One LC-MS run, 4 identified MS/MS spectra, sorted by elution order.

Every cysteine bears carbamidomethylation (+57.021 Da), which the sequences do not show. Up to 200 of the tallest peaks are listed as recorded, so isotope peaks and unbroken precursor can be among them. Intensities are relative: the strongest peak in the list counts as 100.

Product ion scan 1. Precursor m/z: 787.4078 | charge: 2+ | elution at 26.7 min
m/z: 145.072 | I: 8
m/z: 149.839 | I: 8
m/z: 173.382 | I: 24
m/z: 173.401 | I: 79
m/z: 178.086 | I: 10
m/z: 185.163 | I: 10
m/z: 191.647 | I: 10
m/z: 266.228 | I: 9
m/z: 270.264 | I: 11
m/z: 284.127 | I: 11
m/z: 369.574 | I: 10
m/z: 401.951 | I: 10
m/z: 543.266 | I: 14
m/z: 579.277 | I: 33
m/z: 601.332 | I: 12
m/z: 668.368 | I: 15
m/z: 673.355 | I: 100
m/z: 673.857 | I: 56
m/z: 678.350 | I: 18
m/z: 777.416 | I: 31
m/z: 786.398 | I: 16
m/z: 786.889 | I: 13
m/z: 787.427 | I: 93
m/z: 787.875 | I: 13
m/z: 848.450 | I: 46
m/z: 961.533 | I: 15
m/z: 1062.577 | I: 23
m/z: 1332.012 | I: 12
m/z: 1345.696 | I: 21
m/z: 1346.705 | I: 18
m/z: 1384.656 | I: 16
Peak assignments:
579.277,y7
678.350,y8
777.416,y9
848.450,y10
961.533,y11
1062.577,y12
1345.696,y15
673.355,y15++
284.127,int EPG
673.857,y15++ isotope
1346.705,y15 isotope
Candidates: {"VEPGETIAVVGSSGSGK": "probable, 90%"}
PTMs: none
Molecular formula: C66H112N18O26
Calculated mass: 1572.7995 Da
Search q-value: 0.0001
Protein: Putative multidrug export ATP-binding/permease protein (FEAC_01620, A0A0D8FY70)
Observed mass: 1572.801 Da

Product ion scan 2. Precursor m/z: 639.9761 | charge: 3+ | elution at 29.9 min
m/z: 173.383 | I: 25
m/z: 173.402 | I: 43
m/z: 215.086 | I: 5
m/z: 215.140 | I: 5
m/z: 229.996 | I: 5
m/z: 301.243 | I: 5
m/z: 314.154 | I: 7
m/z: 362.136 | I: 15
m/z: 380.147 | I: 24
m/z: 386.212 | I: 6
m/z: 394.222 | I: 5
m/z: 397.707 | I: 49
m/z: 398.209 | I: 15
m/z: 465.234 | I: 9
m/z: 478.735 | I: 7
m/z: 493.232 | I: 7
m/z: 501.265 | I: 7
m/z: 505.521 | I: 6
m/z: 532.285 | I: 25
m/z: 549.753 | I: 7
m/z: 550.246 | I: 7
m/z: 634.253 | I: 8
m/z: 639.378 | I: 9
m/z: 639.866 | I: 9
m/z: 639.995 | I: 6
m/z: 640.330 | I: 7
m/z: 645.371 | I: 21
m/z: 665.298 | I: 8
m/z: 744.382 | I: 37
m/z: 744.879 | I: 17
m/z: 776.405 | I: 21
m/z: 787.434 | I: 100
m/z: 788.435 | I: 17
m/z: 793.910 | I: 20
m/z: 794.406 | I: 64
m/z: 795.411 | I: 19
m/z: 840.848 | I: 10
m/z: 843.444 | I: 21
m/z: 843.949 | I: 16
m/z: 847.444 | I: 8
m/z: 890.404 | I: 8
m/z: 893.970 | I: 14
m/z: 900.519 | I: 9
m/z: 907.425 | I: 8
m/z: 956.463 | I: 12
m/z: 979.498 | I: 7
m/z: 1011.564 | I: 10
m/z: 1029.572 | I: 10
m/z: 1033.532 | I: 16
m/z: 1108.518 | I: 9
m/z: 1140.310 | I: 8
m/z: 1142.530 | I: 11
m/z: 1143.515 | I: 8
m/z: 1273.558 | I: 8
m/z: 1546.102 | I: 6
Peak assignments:
532.285,y4
645.371,y5
776.405,y6
847.444,y7
1033.532,y9
1142.530,b10
1273.558,b11
386.212,y3-H2O
Candidates: {"QVHLYEDGEAMIQQTR": "probable, 90%"}
PTMs: none
Molecular formula: C81H128N24O28S
Calculated mass: 1916.9051 Da
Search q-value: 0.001
Protein: Aspartyl/glutamyl-tRNA(Asn/Gln) amidotransferase subunit B (gatB, A0A0D8FYL8)
Observed mass: 1916.906 Da

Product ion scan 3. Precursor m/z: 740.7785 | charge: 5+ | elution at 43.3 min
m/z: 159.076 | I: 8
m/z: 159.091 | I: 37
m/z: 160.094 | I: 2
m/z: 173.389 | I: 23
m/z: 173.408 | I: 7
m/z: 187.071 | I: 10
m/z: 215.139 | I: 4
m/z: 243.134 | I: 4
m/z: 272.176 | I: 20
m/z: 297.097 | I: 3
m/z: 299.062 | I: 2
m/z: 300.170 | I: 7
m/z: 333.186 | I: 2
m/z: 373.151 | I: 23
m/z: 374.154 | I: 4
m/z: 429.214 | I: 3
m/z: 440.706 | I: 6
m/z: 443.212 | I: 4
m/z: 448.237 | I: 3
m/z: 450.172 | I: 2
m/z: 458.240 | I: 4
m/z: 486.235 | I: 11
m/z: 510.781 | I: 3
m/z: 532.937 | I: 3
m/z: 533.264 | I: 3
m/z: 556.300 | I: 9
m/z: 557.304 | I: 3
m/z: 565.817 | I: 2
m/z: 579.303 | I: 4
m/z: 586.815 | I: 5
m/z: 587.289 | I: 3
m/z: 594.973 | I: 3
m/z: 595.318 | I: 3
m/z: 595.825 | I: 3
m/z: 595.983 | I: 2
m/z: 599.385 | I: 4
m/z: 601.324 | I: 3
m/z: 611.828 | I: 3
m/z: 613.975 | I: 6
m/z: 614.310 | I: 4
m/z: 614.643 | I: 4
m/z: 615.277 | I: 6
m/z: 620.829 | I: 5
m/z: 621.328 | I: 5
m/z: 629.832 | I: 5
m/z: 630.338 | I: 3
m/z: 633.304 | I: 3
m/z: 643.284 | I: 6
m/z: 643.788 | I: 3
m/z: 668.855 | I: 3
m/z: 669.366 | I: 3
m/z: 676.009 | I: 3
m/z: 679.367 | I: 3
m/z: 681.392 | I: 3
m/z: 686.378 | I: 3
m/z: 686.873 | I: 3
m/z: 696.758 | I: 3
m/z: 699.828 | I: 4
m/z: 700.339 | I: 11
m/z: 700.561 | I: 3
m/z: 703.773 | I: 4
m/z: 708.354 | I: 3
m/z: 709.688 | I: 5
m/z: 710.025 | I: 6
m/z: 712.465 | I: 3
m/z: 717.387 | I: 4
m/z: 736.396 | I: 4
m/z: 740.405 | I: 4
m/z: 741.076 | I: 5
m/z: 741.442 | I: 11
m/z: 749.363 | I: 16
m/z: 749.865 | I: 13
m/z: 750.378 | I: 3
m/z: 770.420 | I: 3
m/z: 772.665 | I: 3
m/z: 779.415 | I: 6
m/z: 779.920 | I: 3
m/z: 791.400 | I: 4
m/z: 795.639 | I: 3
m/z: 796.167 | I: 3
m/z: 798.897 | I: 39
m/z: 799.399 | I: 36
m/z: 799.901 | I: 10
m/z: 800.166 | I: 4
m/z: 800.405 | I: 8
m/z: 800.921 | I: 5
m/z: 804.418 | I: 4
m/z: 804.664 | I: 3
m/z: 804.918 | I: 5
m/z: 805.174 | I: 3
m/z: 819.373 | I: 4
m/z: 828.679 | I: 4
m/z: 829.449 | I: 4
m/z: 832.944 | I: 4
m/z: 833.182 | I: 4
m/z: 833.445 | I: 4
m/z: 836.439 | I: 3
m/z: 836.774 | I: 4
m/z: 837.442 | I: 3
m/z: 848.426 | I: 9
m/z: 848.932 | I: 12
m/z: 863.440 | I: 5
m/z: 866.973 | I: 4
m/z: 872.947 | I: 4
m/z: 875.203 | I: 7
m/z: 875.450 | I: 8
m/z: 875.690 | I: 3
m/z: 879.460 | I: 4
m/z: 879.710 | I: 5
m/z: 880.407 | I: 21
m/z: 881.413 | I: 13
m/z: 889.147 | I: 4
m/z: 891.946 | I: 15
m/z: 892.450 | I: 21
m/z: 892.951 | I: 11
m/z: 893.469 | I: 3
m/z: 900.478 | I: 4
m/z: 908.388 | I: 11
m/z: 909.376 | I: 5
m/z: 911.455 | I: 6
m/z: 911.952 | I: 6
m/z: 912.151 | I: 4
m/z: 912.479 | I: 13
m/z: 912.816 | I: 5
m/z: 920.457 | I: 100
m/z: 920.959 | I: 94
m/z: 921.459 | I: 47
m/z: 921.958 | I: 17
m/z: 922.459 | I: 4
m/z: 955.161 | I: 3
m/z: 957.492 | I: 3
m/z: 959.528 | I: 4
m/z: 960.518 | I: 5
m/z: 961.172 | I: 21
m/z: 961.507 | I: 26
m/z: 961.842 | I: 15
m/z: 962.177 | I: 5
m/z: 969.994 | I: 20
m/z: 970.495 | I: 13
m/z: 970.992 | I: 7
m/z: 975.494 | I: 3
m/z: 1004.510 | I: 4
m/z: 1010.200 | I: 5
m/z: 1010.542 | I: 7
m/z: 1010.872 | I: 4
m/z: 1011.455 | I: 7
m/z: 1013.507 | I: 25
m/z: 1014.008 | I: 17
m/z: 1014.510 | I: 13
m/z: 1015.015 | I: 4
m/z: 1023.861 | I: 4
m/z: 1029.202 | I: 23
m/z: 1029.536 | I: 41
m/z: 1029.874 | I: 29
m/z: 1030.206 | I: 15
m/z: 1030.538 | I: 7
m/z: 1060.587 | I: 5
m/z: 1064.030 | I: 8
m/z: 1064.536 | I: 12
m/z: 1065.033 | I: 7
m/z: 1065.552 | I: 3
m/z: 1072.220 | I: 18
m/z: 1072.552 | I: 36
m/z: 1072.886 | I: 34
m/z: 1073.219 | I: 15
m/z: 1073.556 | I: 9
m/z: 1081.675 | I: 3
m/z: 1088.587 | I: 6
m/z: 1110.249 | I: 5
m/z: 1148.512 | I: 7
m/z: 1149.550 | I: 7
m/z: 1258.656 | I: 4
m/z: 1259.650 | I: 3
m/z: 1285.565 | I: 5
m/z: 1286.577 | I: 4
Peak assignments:
448.237,y4
880.407,y8
440.706,y8++
1011.455,y9
1148.512,y10
1285.565,y11
643.284,y11++
699.828,y12++
749.363,y13++
798.897,y14++
532.937,y14+++
848.426,y15++
891.946,y16++
594.973,y16+++
920.457,y17++
613.975,y17+++
969.994,y18++
1013.507,y19++
676.009,y19+++
1064.030,y20++
709.688,y20+++
836.439,y24+++
912.151,y26+++
961.172,y27+++
1010.200,y28+++
1029.202,y29+++
1072.220,y30+++
187.071,b2
373.151,b3
486.235,b4
615.277,b5
819.373,b7
911.455,y17-H2O++
1004.510,y19-H2O++
872.947,b16-NH3++
159.076,a2
458.240,a4
215.139,int LT
243.134,int IE
272.176,int WI-CO
300.170,int WI
429.214,int EWI
159.091,W immonium
160.094,W immonium isotope
374.154,b3 isotope
614.310,y17+++ isotope
614.643,y17+++ 2nd isotope
643.788,y11++ isotope
710.025,y20+++ isotope
749.865,y13++ isotope
799.399,y14++ isotope
799.901,y14++ 2nd isotope
800.405,y14++ 3rd isotope
836.774,y24+++ isotope
848.932,y15++ isotope
881.413,y8 isotope
892.450,y16++ isotope
892.951,y16++ 2nd isotope
911.952,y17-H2O++ isotope
912.479,y26+++ isotope
912.816,y26+++ 2nd isotope
920.959,y17++ isotope
921.459,y17++ 2nd isotope
921.958,y17++ 3rd isotope
961.507,y27+++ isotope
961.842,y27+++ 2nd isotope
962.177,y27+++ 3rd isotope
970.495,y18++ isotope
970.992,y18++ 2nd isotope
1010.542,y28+++ isotope
1010.872,y28+++ 2nd isotope
1014.008,y19++ isotope
1014.510,y19++ 2nd isotope
1015.015,y19++ 3rd isotope
1029.536,y29+++ isotope
1029.874,y29+++ 2nd isotope
1030.206,y29+++ 3rd isotope
1064.536,y20++ isotope
1065.033,y20++ 2nd isotope
1072.552,y30+++ isotope
1072.886,y30+++ 2nd isotope
1073.219,y30+++ 3rd isotope
1286.577,y11 isotope
Candidates: {"GEWIEGFFARPLGLTSVGSVVVIHHMPGYDEATK": "confident, 99%"}
PTMs: none
Molecular formula: C170H255N43O48S
Calculated mass: 3698.8555 Da
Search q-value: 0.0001
Protein: Carboxymethylenebutenolidase (clcD2, A0A0D8FRK6)
Observed mass: 3698.856 Da

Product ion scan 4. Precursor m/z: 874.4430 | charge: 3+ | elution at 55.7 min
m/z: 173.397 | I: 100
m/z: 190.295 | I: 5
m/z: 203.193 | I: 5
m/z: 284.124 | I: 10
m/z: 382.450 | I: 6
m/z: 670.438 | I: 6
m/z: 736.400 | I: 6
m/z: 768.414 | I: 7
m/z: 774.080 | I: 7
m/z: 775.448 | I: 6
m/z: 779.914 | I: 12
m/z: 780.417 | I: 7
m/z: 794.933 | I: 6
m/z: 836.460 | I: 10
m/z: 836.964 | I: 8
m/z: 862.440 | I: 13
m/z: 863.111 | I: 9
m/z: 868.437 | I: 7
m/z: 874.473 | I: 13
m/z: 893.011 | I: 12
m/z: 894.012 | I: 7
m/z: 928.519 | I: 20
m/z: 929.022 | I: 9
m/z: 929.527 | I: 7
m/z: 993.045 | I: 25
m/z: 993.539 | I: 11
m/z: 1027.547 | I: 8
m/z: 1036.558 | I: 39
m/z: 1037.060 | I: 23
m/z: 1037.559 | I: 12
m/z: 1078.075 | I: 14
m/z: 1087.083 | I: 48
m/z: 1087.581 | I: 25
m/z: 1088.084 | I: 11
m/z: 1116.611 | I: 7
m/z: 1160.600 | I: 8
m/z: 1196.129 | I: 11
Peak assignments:
736.400,y13++
779.914,y14++
836.460,y15++
893.011,y16++
928.519,y17++
993.045,y18++
1036.558,y19++
1087.083,y20++
1160.600,y21++
1196.129,y22++
1027.547,y19-H2O++
1078.075,y20-H2O++
284.124,b3-H2O
868.437,precursor-H2O+++
780.417,y14++ isotope
836.964,y15++ isotope
929.022,y17++ isotope
929.527,y17++ 2nd isotope
993.539,y18++ isotope
1037.060,y19++ isotope
1037.559,y19++ 2nd isotope
1087.581,y20++ isotope
1088.084,y20++ 2nd isotope
Candidates: {"ETAM[Oxidation]TSEALLSFAHEIVETLVASR": "probable, 90%"}
PTMs: oxidation on M4
Molecular formula: C113H185N29O40S
Calculated mass: 2620.3054 Da
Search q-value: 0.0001
Protein: Uncharacterized protein (FEAC_06900, A0A0D8FWR4)
Observed mass: 2620.307 Da

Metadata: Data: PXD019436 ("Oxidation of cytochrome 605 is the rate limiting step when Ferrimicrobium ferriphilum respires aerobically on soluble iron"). The sample analysed here came from Ferrimicrobium acidiphilum DSM 19497. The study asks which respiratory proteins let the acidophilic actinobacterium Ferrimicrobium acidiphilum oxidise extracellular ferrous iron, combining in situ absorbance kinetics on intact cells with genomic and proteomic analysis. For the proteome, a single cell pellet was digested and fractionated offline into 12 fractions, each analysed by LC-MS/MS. The sample: run type: fraction series; strain: DSM 19497; material: cells; fraction: basic reverse phase fraction 06. Proteolysis: trypsin. The peptide ions were fragmented by HCD; the mass spectrometer was Orbitrap Fusion.